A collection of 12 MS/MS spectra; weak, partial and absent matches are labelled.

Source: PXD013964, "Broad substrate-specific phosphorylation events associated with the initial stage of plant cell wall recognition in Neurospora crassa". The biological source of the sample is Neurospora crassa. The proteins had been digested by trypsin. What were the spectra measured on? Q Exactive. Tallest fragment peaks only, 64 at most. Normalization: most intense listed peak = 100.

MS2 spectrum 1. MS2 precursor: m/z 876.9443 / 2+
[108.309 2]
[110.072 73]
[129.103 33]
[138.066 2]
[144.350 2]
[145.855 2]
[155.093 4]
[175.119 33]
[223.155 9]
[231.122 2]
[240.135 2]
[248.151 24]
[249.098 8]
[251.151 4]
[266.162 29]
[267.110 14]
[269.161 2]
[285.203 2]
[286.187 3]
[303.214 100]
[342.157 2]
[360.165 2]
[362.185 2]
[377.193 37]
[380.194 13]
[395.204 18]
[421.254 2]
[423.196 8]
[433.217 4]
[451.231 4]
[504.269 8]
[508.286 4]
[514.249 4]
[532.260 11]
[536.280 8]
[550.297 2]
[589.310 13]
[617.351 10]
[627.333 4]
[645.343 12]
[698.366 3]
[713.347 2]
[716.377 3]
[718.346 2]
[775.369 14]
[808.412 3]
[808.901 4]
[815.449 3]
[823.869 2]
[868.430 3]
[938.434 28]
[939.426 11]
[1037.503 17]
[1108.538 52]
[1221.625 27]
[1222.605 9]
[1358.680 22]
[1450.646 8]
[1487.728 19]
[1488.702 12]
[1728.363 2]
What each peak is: 175.119 y1; 303.214 y2; 589.310 y5; 718.346 y6; 775.369 y7; 938.434 y8; 1037.503 y9; 1108.538 y10; 1358.680 y12; 1487.728 y13; 808.412 y14(2+); 266.162 b2; 395.204 b3; 532.260 b4; 645.343 b5; 716.377 b6; 815.449 b7; 285.203 y2-H2O; 286.187 y2-NH3; 248.151 b2-H2O; 377.193 b3-H2O; 514.249 b4-H2O; 627.333 b5-H2O; 698.366 b6-H2O; 504.269 a4; 617.351 a5; 868.430 p-NH3(2+); 223.155 internal HI-CO; 249.098 internal EH-H2O; 251.151 internal HI; 267.110 internal EH; 362.185 internal EHI-H2O; 380.194 internal EHI; 421.254 internal HIAV; 451.231 internal EHIA; 508.286 internal KEHI; 110.072 imm H
First choice: HKEHIAVYGEGNDKR
How sure: 99%
Precursor error: +2.1 ppm | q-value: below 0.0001 | Protein match: Glutamine synthetase (gln-1, Q86ZF9) | Taxon: Neurospora crassa | Observed mass: 1751.874 Da

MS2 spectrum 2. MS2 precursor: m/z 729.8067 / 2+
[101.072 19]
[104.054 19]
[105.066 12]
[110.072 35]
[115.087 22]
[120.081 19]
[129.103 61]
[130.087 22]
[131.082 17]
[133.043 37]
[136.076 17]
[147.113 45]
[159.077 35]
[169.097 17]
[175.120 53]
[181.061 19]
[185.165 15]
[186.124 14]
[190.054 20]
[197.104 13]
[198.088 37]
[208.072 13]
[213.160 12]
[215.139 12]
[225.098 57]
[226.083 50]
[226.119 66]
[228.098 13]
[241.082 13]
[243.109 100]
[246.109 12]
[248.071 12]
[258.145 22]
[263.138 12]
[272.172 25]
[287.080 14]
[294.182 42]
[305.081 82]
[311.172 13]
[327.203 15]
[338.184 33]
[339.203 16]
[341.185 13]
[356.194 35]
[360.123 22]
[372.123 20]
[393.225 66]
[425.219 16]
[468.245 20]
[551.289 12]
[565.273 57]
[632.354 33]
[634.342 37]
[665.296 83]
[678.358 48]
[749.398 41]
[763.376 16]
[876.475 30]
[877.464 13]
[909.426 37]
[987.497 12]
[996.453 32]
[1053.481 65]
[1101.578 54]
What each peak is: 175.120 y1; 393.225 y3; 565.273 y5; 678.358 y6; 749.398 y7; 909.426 y8; 996.453 y9; 1053.481 y10; 159.077 b2; 246.109 b3; 228.098 b3-H2O; 131.082 a2; 120.081 imm F; 133.043 imm C(cam)
First choice: TGSC[Carbamidomethyl]GSC[Carbamidomethyl]ALGDAFR
How sure: 99%
Precursor error: -2.7 ppm | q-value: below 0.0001 | Protein match: Fe-S cluster assembly protein dre2 (dre2, Q871G3) | Taxon: Neurospora crassa | Observed mass: 1457.599 Da

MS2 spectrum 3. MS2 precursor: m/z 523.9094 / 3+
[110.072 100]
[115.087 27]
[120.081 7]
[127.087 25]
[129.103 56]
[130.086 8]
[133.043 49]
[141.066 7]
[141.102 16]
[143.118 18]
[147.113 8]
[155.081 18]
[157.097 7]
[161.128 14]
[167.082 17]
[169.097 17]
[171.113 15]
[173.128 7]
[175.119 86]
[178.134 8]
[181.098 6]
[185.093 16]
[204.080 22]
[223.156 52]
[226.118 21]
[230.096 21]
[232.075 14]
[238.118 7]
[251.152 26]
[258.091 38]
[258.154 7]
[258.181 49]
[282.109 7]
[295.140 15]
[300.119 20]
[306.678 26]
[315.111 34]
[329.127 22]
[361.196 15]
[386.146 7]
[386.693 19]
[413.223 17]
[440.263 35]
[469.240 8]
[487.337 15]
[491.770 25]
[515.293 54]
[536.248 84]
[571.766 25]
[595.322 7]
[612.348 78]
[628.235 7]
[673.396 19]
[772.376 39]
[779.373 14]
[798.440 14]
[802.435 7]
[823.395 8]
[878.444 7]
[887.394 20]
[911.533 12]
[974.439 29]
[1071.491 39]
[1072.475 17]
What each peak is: 175.119 y1; 515.293 y4; 258.154 y4(2+); 612.348 y5; 306.678 y5(2+); 772.376 y6; 386.693 y6(2+); 887.394 y7; 974.439 y8; 1071.491 y9; 536.248 y9(2+); 571.766 y10(2+); 171.113 b2; 595.322 y5-NH3; 143.118 a2; 282.109 internal PSD-H2O; 300.119 internal PSD; 315.111 internal GPC[Carbamidomethyl]; 329.127 internal PC[Carbamidomethyl]A; 133.043 imm C(cam)
First choice: IGPC[Carbamidomethyl]APSDC[Carbamidomethyl]PPKDR
How sure: 99%
Precursor error: -0.7 ppm | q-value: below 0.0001 | Protein match: Calcium-transporting ATPase (nca-1, Q1K909) | Taxon: Neurospora crassa | Observed mass: 1568.706 Da

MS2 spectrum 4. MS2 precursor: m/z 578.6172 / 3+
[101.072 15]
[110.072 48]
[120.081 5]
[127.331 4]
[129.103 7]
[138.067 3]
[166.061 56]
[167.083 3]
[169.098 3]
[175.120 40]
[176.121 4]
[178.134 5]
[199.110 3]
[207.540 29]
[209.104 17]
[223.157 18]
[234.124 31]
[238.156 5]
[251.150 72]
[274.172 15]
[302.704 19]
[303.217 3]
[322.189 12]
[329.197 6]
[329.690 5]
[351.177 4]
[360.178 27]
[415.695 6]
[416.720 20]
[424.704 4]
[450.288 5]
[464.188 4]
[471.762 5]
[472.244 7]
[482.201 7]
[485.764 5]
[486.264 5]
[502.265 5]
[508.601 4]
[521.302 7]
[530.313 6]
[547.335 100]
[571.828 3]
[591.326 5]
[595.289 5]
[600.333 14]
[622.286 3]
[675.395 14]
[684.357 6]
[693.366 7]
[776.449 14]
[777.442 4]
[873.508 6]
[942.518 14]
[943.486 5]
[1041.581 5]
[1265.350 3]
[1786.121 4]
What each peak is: 175.120 y1; 303.217 y2; 450.288 y3; 547.335 y4; 274.172 y4(2+); 675.395 y5; 776.449 y6; 873.508 y7; 251.150 b2; 322.189 b3; 595.289 b6; 530.313 y4-NH3; 329.690 y5-NH3(2+); 942.518 y8-H3PO4; 471.762 y8-H3PO4(2+); 1041.581 y9-H3PO4; 521.302 y9-H3PO4(2+); 571.828 y10-H3PO4(2+); 600.333 y11-H3PO4(2+); 693.366 y13-H3PO4(2+); 223.157 a2; 199.110 internal PT; 209.104 internal HA; 101.072 imm Q; 110.072 imm H; 120.081 imm F; 176.121 y1 M+1
First choice: IHADGTVS[Phospho]PTQPFKR
How sure: 99%
Precursor error: -0.0 ppm | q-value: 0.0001 | Protein match: Glycerol-3-phosphate O-acyltransferase (NCU05985, Q7S211) | Taxon: Neurospora crassa | Observed mass: 1732.830 Da

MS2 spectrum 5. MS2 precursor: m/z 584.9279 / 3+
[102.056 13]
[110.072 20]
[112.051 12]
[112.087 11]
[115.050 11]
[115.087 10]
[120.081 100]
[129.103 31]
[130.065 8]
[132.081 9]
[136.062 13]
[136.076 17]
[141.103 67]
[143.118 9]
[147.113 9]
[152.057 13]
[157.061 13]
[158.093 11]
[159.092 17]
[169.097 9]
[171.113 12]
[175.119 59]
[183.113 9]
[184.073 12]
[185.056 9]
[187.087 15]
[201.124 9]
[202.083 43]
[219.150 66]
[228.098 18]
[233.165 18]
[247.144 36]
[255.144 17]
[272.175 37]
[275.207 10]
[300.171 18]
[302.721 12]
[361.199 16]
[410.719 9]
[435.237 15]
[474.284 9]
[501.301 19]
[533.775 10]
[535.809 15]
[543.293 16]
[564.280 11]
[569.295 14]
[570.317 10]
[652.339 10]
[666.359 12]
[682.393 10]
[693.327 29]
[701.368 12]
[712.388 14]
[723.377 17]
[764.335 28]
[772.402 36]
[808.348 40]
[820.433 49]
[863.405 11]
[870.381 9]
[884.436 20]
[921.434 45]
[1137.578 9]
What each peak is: 175.119 y1; 361.199 y2; 474.284 y3; 712.388 y5; 884.436 y7; 202.083 b2; 158.093 y1-NH3; 533.775 y9-H3PO4(2+); 1137.578 y10-H3PO4; 569.295 y10-H3PO4(2+); 184.073 b2-H2O; 185.056 b2-NH3; 110.072 imm H; 112.087 imm R-NH3; 159.092 imm W
First choice: SNASSAAS[Phospho]LGDTHIWR
How sure: 99%
Precursor error: -0.5 ppm | Protein match: DUF221 domain-containing protein (NCU00789, Q7SFU1) | Taxon: Neurospora crassa | Observed mass: 1751.762 Da

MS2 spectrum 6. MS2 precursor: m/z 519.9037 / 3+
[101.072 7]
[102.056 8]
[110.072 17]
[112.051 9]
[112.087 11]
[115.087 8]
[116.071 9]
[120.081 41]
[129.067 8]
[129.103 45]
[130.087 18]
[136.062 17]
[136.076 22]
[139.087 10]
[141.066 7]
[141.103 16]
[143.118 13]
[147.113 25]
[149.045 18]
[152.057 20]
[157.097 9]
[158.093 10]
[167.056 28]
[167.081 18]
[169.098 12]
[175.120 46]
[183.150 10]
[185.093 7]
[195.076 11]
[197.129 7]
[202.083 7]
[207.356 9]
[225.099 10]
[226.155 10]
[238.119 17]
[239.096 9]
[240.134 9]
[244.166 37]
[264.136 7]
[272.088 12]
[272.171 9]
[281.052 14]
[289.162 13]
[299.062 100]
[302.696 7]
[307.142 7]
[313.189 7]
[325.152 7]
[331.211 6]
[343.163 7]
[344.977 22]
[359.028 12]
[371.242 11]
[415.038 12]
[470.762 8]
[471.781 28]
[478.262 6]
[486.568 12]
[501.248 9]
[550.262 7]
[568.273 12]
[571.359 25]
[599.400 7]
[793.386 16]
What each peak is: 147.113 y1; 244.166 y2; 478.262 y4; 793.386 y8; 157.097 b2; 130.087 y1-NH3; 226.155 y2-H2O; 139.087 b2-H2O; 568.273 b7-H3PO4; 129.103 a2; 202.083 internal GGS; 343.163 internal PASS; 120.081 imm F
First choice: GVS[Phospho]PASSVGGSNSFPK
How sure: 50%
Other possibilities: GVSPASS[Phospho]VGGSNSFPK (20%); GVSPAS[Phospho]SVGGSNSFPK (15%)
Protein match: Tetratricopeptide repeat protein 1 (NCU00095, Q7RYN3) | Taxon: Neurospora crassa | Observed mass: 1556.689 Da

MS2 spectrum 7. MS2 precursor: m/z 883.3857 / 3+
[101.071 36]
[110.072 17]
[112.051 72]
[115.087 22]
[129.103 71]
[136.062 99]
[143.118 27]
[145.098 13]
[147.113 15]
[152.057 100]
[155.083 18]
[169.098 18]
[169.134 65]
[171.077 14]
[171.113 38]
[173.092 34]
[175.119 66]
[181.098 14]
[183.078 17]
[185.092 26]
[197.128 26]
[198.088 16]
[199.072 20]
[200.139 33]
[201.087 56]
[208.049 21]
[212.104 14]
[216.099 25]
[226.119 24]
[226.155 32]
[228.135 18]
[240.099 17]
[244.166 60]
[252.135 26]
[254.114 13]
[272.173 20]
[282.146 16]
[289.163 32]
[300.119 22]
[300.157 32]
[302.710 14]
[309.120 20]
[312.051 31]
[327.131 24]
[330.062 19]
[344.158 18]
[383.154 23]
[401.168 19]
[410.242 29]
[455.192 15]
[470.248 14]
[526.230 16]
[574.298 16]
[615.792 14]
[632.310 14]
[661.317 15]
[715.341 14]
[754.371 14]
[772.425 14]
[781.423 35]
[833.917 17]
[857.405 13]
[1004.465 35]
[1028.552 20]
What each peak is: 175.119 y1; 632.310 y5; 615.792 y11(2+); 216.099 b2; 344.158 b3; 754.371 y14-H3PO4(2+); 1004.465 y20-H3PO4(2+); 198.088 b2-H2O; 199.072 b2-NH3; 327.131 b3-NH3; 455.192 b4-NH3; 526.230 b5-NH3; 101.071 a1
First choice: QSQQAPGSGAMPPT[Phospho]PIGSEDGDRER
How sure: 80%
Other possibilities: QSQQAPGS[Phospho]GAMPPTPIGSEDGDRER (5%)
Protein match: Uncharacterized protein (NCU09483, V5IPT6) | Taxon: Neurospora crassa | Observed mass: 2647.135 Da

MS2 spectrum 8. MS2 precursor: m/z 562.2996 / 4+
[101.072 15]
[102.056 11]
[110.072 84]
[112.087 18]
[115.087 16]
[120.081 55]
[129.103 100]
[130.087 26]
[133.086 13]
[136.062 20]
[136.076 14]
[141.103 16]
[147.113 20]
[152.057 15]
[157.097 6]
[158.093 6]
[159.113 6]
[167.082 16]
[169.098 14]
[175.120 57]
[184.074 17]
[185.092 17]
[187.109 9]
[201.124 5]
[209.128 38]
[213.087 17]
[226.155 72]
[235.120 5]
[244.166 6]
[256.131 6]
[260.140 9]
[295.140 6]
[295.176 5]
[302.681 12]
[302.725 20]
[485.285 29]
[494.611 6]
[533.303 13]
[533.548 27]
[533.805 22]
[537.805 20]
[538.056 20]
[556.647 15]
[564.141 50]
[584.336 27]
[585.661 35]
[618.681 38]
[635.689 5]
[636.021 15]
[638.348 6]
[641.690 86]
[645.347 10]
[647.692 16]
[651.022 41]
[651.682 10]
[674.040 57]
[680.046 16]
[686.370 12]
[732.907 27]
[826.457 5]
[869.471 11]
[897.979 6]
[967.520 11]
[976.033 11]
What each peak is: 175.120 y1; 485.285 y5; 584.336 y12(2+); 494.611 y15(3+); 967.520 y19(2+); 645.347 y19(3+); 226.155 b2; 157.097 b3(2+); 158.093 y1-NH3; 732.907 y15-NH3(2+); 209.128 b2-NH3; 295.176 b3-H2O; 537.805 p-H3PO4(4+); 112.087 imm R-NH3; 538.056 p-H3PO4(4+) M+1
First choice: KPSVSS[Phospho]VGTRPSIGATRPVGGR
How sure: 30%
Other possibilities: KPS[Phospho]VSSVGTRPSIGATRPVGGR (30%); KPSVS[Phospho]SVGTRPSIGATRPVGGR (20%)
Protein match: Dynactin, 150 kDa isoform (ro-3, Q01397) | Taxon: Neurospora crassa | Observed mass: 2245.169 Da

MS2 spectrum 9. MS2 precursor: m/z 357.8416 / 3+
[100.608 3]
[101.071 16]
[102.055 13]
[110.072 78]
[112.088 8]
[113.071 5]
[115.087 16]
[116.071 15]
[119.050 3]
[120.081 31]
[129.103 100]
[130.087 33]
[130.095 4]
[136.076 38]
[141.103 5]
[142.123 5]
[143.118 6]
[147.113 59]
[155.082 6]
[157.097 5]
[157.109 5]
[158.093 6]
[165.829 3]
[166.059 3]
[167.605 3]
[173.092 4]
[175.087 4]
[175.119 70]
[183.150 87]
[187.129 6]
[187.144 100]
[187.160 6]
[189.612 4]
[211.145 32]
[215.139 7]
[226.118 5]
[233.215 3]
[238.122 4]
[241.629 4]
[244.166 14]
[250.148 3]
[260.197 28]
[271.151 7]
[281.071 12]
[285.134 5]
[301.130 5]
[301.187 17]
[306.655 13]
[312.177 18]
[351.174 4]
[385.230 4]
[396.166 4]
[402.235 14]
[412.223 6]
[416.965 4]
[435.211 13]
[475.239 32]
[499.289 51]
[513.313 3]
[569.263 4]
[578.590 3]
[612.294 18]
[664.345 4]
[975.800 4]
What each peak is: 175.119 y1; 312.177 y2; 475.239 y3; 238.122 y3(2+); 612.294 y4; 306.655 y4(2+); 157.109 y1-H2O; 158.093 y1-NH3; 157.097 a2; 101.071 imm Q; 110.072 imm H; 112.088 imm R-NH3; 120.081 imm F; 136.076 imm Y
First choice: SPQFHYHR
How sure: 90%
Precursor error: -1.5 ppm | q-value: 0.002 | Protein match: Gamma-butyrobetaine dioxygenase (NCU12046, V5IKT0) | Taxon: Neurospora crassa | Observed mass: 1070.503 Da

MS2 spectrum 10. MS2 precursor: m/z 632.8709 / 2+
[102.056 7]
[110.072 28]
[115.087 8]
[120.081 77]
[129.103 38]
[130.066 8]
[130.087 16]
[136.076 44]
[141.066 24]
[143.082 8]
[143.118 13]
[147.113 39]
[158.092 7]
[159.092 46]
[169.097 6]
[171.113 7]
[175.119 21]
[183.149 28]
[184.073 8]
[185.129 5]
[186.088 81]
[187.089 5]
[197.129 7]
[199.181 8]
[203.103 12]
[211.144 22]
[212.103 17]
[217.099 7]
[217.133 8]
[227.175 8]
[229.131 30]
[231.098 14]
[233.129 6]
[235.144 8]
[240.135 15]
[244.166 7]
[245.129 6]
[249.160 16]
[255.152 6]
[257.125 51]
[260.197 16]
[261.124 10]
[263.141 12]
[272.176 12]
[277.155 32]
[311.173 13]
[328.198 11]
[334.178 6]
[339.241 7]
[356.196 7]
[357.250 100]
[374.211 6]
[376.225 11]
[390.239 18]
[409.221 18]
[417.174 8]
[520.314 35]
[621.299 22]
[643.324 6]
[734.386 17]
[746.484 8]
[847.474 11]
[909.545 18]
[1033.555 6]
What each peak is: 147.113 y1; 260.197 y2; 357.250 y3; 520.314 y4; 746.484 y6; 909.545 y7; 186.088 b3; 257.125 b4; 356.196 b5; 129.103 y1-H2O; 130.087 y1-NH3; 339.241 y3-H2O; 158.092 a3; 229.131 a4; 328.198 a5; 334.178 internal AVY; 374.211 internal LYP; 376.225 internal VYL; 390.239 internal YLL; 136.076 imm Y; 187.089 b3 M+1
First choice: GGAAVYLLYPLK
How sure: 99%
Precursor error: +3.6 ppm | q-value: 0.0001 | Protein match: Peptidase S59 domain-containing protein (NCU04784, Q7S6Q1) | Taxon: Neurospora crassa | Observed mass: 1263.727 Da

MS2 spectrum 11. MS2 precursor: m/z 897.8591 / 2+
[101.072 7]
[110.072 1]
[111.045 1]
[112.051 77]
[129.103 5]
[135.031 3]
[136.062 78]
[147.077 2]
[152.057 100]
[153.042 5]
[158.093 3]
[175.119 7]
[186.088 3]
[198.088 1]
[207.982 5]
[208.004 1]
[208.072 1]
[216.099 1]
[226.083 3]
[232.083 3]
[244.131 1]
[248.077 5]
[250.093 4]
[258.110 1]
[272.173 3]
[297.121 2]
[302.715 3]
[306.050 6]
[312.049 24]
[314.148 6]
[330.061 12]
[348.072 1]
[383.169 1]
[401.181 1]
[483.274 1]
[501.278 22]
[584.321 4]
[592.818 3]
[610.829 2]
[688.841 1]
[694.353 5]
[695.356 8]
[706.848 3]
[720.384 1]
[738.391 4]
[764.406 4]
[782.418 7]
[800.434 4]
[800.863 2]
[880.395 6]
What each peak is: 175.119 y1; 501.278 y4; 880.395 y7; 186.088 b2; 314.148 b3; 401.181 b4; 483.274 y4-H2O; 584.321 y5-H3PO4; 782.418 y7-H3PO4; 297.121 b3-NH3; 383.169 b4-H2O; 158.093 a2; 101.072 imm Q
First choice: NAQSM[Oxidation]SS[Phospho]LPTT[Phospho]PTQR
How sure: 45%
Other possibilities: NAQSM[Oxidation]S[Phospho]SLPTT[Phospho]PTQR (35%); NAQS[Phospho]M[Oxidation]SSLPTT[Phospho]PTQR (5%)
Protein match: FAD-dependent oxidoreductase-like enzyme (NCU05559, Q7S704) | Taxon: Neurospora crassa | Observed mass: 1793.704 Da

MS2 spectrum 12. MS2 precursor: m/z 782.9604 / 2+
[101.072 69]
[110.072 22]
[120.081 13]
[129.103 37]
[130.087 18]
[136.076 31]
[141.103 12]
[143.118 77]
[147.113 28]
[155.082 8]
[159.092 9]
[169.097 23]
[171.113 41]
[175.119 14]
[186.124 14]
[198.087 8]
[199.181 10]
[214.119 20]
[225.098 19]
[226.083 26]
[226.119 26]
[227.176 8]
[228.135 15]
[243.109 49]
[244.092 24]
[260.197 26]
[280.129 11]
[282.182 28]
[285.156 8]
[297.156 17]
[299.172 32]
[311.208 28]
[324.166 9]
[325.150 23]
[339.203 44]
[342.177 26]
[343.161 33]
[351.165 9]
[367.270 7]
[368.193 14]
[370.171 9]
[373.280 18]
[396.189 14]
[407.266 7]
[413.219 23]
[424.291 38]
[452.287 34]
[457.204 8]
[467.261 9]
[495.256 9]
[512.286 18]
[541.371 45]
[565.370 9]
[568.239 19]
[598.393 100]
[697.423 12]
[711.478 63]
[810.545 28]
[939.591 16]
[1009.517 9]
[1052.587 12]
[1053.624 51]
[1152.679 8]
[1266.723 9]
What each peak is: 147.113 y1; 260.197 y2; 373.280 y3; 541.371 y5; 598.393 y6; 711.478 y7; 810.545 y8; 939.591 y9; 1053.624 y10; 171.113 b2; 299.172 b3; 413.219 b4; 512.286 b5; 129.103 y1-H2O; 130.087 y1-NH3; 396.189 b4-NH3; 495.256 b5-NH3; 143.118 a2; 141.103 internal PA-CO; 155.082 internal GP; 169.097 internal PA; 186.124 internal NV-CO; 199.181 internal LI-CO; 214.119 internal NV; 226.083 internal NE-H2O; 226.119 internal GPA; 227.176 internal LI; 228.135 internal VQ; 243.109 internal QN; 244.092 internal NE; 282.182 internal PAL; 325.150 internal VNE-H2O; 339.203 internal IGPA; 342.177 internal VQN; 343.161 internal VNE; 457.204 internal NVNE; 101.072 imm Q
First choice: AVQNVNEVIGPALIK
How sure: 99%
Precursor error: +5.0 ppm | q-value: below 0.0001 | Protein match: Enolase (emp-7, Q7RV85) | Taxon: Neurospora crassa | Observed mass: 1563.906 Da